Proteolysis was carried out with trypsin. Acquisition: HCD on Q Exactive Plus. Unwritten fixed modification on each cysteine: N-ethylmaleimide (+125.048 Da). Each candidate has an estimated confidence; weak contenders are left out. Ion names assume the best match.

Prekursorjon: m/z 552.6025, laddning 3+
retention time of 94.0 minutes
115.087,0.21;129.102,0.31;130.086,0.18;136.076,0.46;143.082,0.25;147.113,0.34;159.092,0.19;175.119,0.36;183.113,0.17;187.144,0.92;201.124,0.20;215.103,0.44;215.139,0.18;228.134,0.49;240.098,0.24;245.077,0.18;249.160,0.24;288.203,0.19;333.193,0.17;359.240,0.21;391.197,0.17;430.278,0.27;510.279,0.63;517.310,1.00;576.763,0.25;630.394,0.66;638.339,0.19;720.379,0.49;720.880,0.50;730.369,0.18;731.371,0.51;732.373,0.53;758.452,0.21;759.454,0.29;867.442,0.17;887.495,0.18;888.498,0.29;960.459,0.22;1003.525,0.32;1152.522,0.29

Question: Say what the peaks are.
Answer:
136.076	imm Y
175.119	y1
228.134	b2
391.197	b3
510.279	y4
576.763	y9²⁺
638.339	y5
867.442	y7
1152.522	y9

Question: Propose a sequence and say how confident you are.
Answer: {"LNYIGCTQQPHTR": "99%"}

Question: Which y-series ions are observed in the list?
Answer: y1, y4, y5, y7 and y9.

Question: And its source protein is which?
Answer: Ubiquitin carboxyl-terminal hydrolase 7 (Usp7, Q9VYQ8), residues 721 to 733.

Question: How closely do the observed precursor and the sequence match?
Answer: The deviation from the calculated m/z of 552.6035 is -1.8 ppm.